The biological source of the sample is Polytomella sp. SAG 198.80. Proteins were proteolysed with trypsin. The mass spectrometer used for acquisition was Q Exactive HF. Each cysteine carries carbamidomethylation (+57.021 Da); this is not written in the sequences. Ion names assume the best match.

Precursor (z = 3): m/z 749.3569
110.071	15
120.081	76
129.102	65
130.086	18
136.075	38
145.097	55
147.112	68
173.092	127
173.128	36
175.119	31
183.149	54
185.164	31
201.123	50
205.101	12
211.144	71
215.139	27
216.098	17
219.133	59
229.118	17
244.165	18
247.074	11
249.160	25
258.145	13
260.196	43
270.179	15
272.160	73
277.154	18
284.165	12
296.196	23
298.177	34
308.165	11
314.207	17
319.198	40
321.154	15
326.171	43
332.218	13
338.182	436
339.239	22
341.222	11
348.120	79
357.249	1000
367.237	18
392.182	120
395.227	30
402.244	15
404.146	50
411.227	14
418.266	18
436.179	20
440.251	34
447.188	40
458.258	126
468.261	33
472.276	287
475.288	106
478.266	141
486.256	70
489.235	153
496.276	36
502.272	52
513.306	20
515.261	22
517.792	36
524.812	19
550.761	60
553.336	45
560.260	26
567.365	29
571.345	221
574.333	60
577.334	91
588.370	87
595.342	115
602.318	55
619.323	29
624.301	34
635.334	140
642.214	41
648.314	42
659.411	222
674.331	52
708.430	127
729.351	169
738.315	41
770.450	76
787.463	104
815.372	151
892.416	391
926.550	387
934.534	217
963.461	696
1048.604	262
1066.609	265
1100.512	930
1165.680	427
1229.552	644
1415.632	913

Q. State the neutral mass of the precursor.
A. It is 2245.049 Da, since (m/z − 1.00728) × 3 gives that value.

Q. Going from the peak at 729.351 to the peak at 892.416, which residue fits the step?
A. For a gap of 163.065, the match is tyrosine (Y), with residue mass 163.063.

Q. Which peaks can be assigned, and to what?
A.
ion	m/z
H immonium	110.071
Y immonium	136.075
a2	145.097
b2	173.092
y1	175.119
int. ID-CO	201.123
int. LT	215.139
int. ID	229.118
a3	244.165
int. MD	247.074
int. YI-CO	249.160
b3	272.160
int. YI	277.154
int. VLT-H2O	296.196
int. VLT	314.207
y2-NH3	321.154
y2	338.182
int. TMD	348.120
b4-H2O	367.237
int. YID	392.182
y3-NH3	436.179
int. TMDV	447.188
y8(2+)	550.761
y5	729.351
y12(2+)	815.372
y6	892.416
y7	963.461
y8	1100.512
y9	1229.552
y10	1415.632

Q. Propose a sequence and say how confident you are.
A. {"TAVLTMDVWEHAYYIDYR": 0.99}

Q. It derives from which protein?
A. Superoxide dismutase (PPAR00522_LOCUS9957, A0A7S0YJF9, Polytomella parva), residues 192 to 209.